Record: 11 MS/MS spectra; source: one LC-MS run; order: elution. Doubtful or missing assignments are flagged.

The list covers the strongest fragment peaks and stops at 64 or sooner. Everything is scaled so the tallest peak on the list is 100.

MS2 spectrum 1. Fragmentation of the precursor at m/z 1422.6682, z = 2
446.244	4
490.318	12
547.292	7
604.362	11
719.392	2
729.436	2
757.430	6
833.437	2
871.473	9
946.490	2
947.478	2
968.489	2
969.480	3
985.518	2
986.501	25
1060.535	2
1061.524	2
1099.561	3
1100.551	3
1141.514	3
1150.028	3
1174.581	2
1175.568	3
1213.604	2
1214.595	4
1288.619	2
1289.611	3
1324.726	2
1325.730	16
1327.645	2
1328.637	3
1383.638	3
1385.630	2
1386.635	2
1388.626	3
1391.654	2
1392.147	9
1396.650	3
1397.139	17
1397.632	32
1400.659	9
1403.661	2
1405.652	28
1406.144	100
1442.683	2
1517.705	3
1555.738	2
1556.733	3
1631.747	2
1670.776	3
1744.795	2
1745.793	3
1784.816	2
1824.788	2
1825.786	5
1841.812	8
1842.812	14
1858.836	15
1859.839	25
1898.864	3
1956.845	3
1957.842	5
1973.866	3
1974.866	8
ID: unassigned

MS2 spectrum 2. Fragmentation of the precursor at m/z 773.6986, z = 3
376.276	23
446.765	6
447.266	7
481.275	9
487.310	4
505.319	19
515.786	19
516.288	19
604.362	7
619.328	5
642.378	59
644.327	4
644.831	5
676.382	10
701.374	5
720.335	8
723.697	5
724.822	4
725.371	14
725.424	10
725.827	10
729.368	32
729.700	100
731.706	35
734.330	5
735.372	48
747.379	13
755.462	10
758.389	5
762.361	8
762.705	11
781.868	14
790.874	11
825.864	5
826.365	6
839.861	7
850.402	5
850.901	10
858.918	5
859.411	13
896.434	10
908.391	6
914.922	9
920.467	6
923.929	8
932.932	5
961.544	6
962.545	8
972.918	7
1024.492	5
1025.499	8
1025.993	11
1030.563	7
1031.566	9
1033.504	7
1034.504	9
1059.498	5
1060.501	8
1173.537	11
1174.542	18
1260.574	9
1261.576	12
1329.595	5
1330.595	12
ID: [+229.1629]-SNSTYNYNSS[+79.9663]HIHEK[+229.1629], 95%
Mods: a TMT 6/10/11-plex tag on the N-terminus, phosphorylation on S10 and a TMT 6/10/11-plex tag on K15
Precursor mass error: +0.2 ppm
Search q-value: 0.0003
Residues whose order the peaks leave open: S1-T4, Y5-N6
Annotation: {"376.276": "y1", "505.319": "y2", "642.378": "y3", "755.462": "y4", "446.765": "y5(2+)", "619.328": "b4", "896.434": "b6", "1059.498": "b7", "1173.537": "b8", "1260.574": "b9", "487.310": "y2-H2O", "961.544": "y6-H3PO4", "481.275": "y6-H3PO4(2+)", "1329.595": "b10-H3PO4", "1261.576": "b9+i"}

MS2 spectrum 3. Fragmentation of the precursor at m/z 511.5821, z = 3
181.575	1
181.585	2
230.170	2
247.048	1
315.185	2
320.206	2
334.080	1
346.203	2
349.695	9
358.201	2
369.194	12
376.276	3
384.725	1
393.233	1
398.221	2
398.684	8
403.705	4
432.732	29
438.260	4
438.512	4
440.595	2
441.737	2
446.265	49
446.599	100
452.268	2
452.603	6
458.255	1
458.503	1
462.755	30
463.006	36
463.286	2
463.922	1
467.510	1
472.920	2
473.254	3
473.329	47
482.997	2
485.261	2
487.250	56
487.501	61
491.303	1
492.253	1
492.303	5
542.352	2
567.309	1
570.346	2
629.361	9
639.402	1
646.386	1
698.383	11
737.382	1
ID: [+229.1629]-YVHS[+79.9663]PS[+79.9663]PK[+229.1629], 99%
Mods: a TMT 6/10/11-plex tag on the N-terminus, phosphorylation on S4, phosphorylation on S6 and a TMT 6/10/11-plex tag on K8
Precursor mass error: +0.1 ppm
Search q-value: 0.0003
Residues whose order the peaks leave open: P5-S6
Annotation: {"376.276": "y1", "473.329": "y2", "737.382": "y4", "369.194": "y4(2+)", "393.233": "b1", "492.303": "b2", "629.361": "b3", "315.185": "b3(2+)", "398.684": "b4(2+)", "542.352": "y3-H3PO4", "639.402": "y4-H3PO4", "320.206": "y4-H3PO4(2+)", "403.705": "y5-H3PO4(2+)", "698.383": "b4-H3PO4", "349.695": "b4-H3PO4(2+)", "398.221": "b5-H3PO4(2+)", "230.170": "intact tag"}

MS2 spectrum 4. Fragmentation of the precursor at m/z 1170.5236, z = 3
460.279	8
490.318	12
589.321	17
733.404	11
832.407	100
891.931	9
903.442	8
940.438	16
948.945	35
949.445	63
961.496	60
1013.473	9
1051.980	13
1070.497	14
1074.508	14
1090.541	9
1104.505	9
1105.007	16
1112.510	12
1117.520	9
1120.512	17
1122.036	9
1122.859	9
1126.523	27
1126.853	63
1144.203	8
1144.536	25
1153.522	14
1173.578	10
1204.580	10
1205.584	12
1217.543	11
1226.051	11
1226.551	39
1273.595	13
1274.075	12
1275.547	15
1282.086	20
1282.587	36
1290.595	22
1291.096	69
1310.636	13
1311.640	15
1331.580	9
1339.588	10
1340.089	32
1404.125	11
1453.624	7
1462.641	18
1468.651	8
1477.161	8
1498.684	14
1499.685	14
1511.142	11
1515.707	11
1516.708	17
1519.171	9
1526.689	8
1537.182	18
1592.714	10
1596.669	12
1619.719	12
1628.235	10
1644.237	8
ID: [+229.1629]-MVEQDAGNVHSNNRDQNS[+79.9663]NEPMNENK[+229.1629], 98%
Mods: a TMT 6/10/11-plex tag on the N-terminus, phosphorylation on S18 and a TMT 6/10/11-plex tag on K26
Precursor mass error: -0.4 ppm
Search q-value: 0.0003
Residues whose order the peaks leave open: M1-V2, Q4-D5, S11-D15, Q16-S18, P21-M22, N23-E24, N25-K26
Annotation: {"490.318": "y2", "733.404": "y4", "961.496": "y6", "1090.541": "y7", "1204.580": "y8", "1275.547": "y19(2+)", "1339.588": "y21(2+)", "460.279": "b2", "589.321": "b3", "832.407": "b5", "903.442": "b6", "1074.508": "b8", "1173.578": "b9", "1310.636": "b10", "948.945": "b15(2+)", "1273.595": "y9-H3PO4", "1515.707": "y11-H3PO4", "1596.669": "y11-NH3", "1290.595": "y21-H3PO4(2+)", "940.438": "b15-NH3(2+)", "1104.505": "b18-H3PO4(2+)", "1226.051": "b20-H3PO4(2+)", "1340.089": "b22-H3PO4(2+)", "949.445": "b15(2+)+i", "1105.007": "b18-H3PO4(2+)+i", "1205.584": "y8+i", "1311.640": "b10+i", "1516.708": "y11-H3PO4+i"}

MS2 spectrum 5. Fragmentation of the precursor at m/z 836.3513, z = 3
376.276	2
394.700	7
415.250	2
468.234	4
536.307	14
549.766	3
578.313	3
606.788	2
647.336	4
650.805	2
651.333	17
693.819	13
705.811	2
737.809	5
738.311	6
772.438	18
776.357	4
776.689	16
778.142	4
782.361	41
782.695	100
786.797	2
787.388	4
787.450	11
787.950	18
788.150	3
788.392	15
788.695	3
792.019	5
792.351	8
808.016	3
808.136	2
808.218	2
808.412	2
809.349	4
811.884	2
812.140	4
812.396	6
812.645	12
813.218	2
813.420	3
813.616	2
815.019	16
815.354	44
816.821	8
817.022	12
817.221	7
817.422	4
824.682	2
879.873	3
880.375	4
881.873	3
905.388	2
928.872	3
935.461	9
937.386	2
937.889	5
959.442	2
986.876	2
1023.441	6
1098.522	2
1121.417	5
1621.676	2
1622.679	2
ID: [+229.1629]-GQYS[+79.9663]NM[+15.9949]DSSNYFHDC[+57.0215]K[+229.1629], 99%
Mods: a TMT 6/10/11-plex tag on the N-terminus, phosphorylation on S4, oxidation on M6, carbamidomethylation on C15 and a TMT 6/10/11-plex tag on K16
Precursor mass error: -0.6 ppm
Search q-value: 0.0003
Residues whose order the peaks leave open: G1-Q2, N5-D7
Annotation: {"376.276": "y1", "536.307": "y2", "651.333": "y3", "788.392": "y4", "394.700": "y4(2+)", "935.461": "y5", "468.234": "y5(2+)", "1098.522": "y6", "549.766": "y6(2+)", "606.788": "y7(2+)", "693.819": "y9(2+)", "881.873": "y12(2+)", "415.250": "b2", "578.313": "b3", "1121.417": "b7", "647.336": "b4-H3PO4", "1023.441": "b7-H3PO4", "1621.676": "b12-H3PO4", "879.873": "b13-H3PO4(2+)", "937.386": "b14-H3PO4(2+)", "815.019": "parent-CH4SO(3+)", "815.354": "parent-CH4SO(3+)+i", "880.375": "b13-H3PO4(2+)+i", "937.889": "b14-H3PO4(2+)+i", "1622.679": "b12-H3PO4+i"}

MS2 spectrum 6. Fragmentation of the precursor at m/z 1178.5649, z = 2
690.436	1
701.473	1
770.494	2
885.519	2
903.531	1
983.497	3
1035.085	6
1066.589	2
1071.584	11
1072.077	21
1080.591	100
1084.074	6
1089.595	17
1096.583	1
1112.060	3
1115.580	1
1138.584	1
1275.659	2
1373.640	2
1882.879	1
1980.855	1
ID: [+229.1629]-K[+229.1629]NS[+79.9663]DINC[+57.0215]S[+79.9663]ESNIK[+229.1629], 85%
Mods: a TMT 6/10/11-plex tag on the N-terminus, a TMT 6/10/11-plex tag on K1, phosphorylation on S3, carbamidomethylation on C7, phosphorylation on S8 and a TMT 6/10/11-plex tag on K13
Precursor mass error: +0.1 ppm
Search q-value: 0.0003
Residues whose order the peaks leave open: K1-N2, S3-D4, N6-E9, S10-I12
Annotation: {"690.436": "y4", "1373.640": "y9", "701.473": "b2", "983.497": "b4", "1096.583": "b5", "1980.855": "b12", "1275.659": "y9-H3PO4", "770.494": "b3-H3PO4", "885.519": "b4-H3PO4", "1882.879": "b12-H3PO4"}

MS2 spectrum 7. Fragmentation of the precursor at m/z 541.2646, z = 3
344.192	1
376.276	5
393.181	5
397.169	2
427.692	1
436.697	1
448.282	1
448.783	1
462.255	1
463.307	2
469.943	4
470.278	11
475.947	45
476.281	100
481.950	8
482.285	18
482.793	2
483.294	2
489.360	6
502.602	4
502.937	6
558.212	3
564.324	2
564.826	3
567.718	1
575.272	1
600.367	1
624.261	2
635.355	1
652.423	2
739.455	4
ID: [+229.1629]-S[+79.9663]YS[+79.9663]RSYIK[+229.1629], 90%
Mods: a TMT 6/10/11-plex tag on the N-terminus, phosphorylation on S1, phosphorylation on S3 and a TMT 6/10/11-plex tag on K8
Precursor mass error: -0.0 ppm
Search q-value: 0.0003
Residues whose order the peaks leave open: Y2-S3
Annotation: {"376.276": "y1", "489.360": "y2", "652.423": "y3", "739.455": "y4", "448.282": "y5(2+)", "397.169": "b1", "482.793": "y6-H3PO4(2+)", "564.324": "y7-H3PO4(2+)", "462.255": "b2-H3PO4", "393.181": "b4-H3PO4(2+)", "436.697": "b5-H3PO4(2+)", "558.212": "b6-H2O(2+)", "448.783": "y5(2+)+i", "483.294": "y6-H3PO4(2+)+i", "564.826": "y7-H3PO4(2+)+i"}

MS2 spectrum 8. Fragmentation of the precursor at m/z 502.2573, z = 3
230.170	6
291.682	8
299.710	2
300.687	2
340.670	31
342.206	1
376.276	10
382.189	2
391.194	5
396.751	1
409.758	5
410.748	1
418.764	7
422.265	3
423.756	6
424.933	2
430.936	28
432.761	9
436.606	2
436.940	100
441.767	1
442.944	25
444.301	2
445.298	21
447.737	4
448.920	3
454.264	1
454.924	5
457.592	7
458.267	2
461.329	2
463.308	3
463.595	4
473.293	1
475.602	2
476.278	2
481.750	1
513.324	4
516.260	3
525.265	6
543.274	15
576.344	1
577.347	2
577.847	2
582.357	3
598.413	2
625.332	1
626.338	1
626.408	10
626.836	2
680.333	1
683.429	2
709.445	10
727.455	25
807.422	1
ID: [+229.1629]-TLS[+79.9663]LTHS[+79.9663]K[+229.1629], 90% or [+229.1629]-T[+79.9663]LSLTHS[+79.9663]K[+229.1629], 10%
The peaks do not settle the modification site.
Mods: a TMT 6/10/11-plex tag on the N-terminus, phosphorylation on S3, phosphorylation on S7 and a TMT 6/10/11-plex tag on K8
Precursor mass error: -0.3 ppm
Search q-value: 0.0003
Residues whose order the peaks leave open: T1-L2
Annotation (best match): {"376.276": "y1", "543.274": "y2", "680.333": "y3", "340.670": "y3(2+)", "391.194": "y4(2+)", "447.737": "y5(2+)", "444.301": "b2", "481.750": "b6(2+)", "445.298": "y2-H3PO4", "525.265": "y2-H2O", "582.357": "y3-H3PO4", "291.682": "y3-H3PO4(2+)", "342.206": "y4-H3PO4(2+)", "382.189": "y4-H2O(2+)", "513.324": "b3-H3PO4", "626.408": "b4-H3PO4", "727.455": "b5-H3PO4", "807.422": "b5-H2O", "432.761": "b6-H3PO4(2+)", "516.260": "b7-H3PO4(2+)", "230.170": "intact tag"}

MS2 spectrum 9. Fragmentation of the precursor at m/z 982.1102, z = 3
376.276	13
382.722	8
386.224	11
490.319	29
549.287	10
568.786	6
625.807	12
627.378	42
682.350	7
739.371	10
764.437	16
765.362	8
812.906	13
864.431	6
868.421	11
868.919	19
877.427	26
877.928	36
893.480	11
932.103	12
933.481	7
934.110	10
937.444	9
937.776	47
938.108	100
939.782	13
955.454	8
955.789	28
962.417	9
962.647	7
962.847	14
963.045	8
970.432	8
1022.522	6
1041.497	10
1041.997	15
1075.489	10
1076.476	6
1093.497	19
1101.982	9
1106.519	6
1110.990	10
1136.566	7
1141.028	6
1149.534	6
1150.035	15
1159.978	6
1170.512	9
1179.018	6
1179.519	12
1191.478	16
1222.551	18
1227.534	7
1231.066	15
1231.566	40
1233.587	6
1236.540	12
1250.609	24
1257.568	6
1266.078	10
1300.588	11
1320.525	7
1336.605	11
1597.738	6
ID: [+229.1629]-SS[+79.9663]YSEVNDEFNINNEEHHNK[+229.1629], 80% or [+229.1629]-S[+79.9663]SYSEVNDEFNINNEEHHNK[+229.1629], 15% or [+229.1629]-SSYS[+79.9663]EVNDEFNINNEEHHNK[+229.1629], 5%
The peaks do not settle the modification site.
Annotation (best match): {"376.276": "y1", "490.319": "y2", "627.378": "y3", "764.437": "y4", "382.722": "y4(2+)", "893.480": "y5", "1022.522": "y6", "1136.566": "y7", "568.786": "y7(2+)", "1250.609": "y8", "625.807": "y8(2+)", "682.350": "y9(2+)", "739.371": "y10(2+)", "812.906": "y11(2+)", "877.427": "y12(2+)", "1041.497": "y15(2+)", "1149.534": "y17(2+)", "1231.066": "y18(2+)", "1191.478": "b8", "1320.525": "b9", "1233.587": "y8-NH3", "868.421": "y12-H2O(2+)", "868.919": "y12-NH3(2+)", "1141.028": "y17-NH3(2+)", "386.224": "b2-H3PO4", "549.287": "b3-H3PO4", "765.362": "b5-H3PO4", "864.431": "b6-H3PO4", "1093.497": "b8-H3PO4", "1222.551": "b9-H3PO4", "1179.018": "b18-H3PO4(2+)", "877.928": "y12(2+)+i", "1041.997": "y15(2+)+i", "1150.035": "y17(2+)+i", "1179.519": "b18-H3PO4(2+)+i", "1231.566": "y18(2+)+i"}

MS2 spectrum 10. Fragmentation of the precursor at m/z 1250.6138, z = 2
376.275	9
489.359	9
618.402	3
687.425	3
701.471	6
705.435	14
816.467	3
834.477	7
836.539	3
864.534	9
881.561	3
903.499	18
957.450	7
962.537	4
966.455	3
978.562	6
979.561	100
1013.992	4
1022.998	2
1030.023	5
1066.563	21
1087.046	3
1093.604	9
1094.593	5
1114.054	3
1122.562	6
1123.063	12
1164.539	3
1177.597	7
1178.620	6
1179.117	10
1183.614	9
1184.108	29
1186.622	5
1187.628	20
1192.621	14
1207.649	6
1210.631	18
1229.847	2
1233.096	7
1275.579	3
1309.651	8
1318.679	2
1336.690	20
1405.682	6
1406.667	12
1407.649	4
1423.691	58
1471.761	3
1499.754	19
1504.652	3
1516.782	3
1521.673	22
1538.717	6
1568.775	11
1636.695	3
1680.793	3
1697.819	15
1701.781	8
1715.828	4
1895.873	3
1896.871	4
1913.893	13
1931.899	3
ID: [+229.1629]-NK[+229.1629]YDNNEYS[+79.9663]ESEIK[+229.1629], 95%
Mods: a TMT 6/10/11-plex tag on the N-terminus, a TMT 6/10/11-plex tag on K2, phosphorylation on S9 and a TMT 6/10/11-plex tag on K14
Precursor mass error: -0.3 ppm
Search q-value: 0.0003
Residues whose order the peaks leave open: N1-K2
Annotation: {"376.275": "y1", "489.359": "y2", "618.402": "y3", "705.435": "y4", "834.477": "y5", "1164.539": "y7", "1521.673": "y10", "1636.695": "y11", "701.471": "b2", "864.534": "b3", "979.561": "b4", "1093.604": "b5", "1207.649": "b6", "1336.690": "b7", "1499.754": "b8", "687.425": "y4-H2O", "816.467": "y5-H2O", "903.499": "y6-H3PO4", "1066.563": "y7-H3PO4", "1275.579": "y8-H2O", "1309.651": "y9-H3PO4", "1423.691": "y10-H3PO4", "1504.652": "y10-NH3", "1538.717": "y11-H3PO4", "1701.781": "y12-H3PO4", "1030.023": "y13-H3PO4(2+)", "962.537": "b4-NH3", "1318.679": "b7-H2O", "1568.775": "b9-H3PO4", "1697.819": "b10-H3PO4", "1913.893": "b12-H3PO4", "957.450": "b12-H3PO4(2+)", "1013.992": "b13-H3PO4(2+)", "836.539": "a3", "1471.761": "a8"}

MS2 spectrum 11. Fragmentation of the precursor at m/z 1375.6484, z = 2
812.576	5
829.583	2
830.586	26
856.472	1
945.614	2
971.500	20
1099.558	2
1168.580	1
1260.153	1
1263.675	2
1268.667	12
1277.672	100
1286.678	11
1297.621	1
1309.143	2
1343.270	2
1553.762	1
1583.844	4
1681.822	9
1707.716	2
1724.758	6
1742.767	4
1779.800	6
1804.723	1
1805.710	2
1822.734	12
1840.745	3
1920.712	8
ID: [+229.1629]-LGENVNDGAS[+79.9663]ENS[+79.9663]EDPK[+229.1629]K[+229.1629], 90%
Mods: a TMT 6/10/11-plex tag on the N-terminus, phosphorylation on S10, phosphorylation on S13, a TMT 6/10/11-plex tag on K17 and a TMT 6/10/11-plex tag on K18
Precursor mass error: +0.2 ppm
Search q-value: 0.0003
Residues whose order the peaks leave open: L1-N6, G8-A9, S10-E14, P16-K18
Annotation: {"830.586": "y3", "945.614": "y4", "1779.800": "y11", "856.472": "b6", "971.500": "b7", "1099.558": "b9", "1920.712": "b15", "812.576": "y3-H2O", "1553.762": "y9-H3PO4", "1681.822": "y11-H3PO4", "1168.580": "b10-H3PO4", "1297.621": "b11-H3PO4", "1707.716": "b14-H3PO4", "1822.734": "b15-H3PO4"}

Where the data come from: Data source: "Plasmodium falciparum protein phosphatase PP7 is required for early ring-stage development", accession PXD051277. Organism(s): Plasmodium falciparum 3D7. Sample details: strain: 3D7 DiCre PP7-HA:loxP; material: schizonts (saponin-lysed parasite pellet); medium: RPMI 1640 with Albumax II in human erythrocytes; extract: SMOAC phosphopeptide enrichment, basic reversed-phase fractionation; tmt channels: vehicle (DMSO) vs rapamycin-induced PP7 disruption, 5 each; fraction: fraction 4. The digest was prepared with trypsin. MS/MS on Orbitrap Eclipse, fragmentation by CID.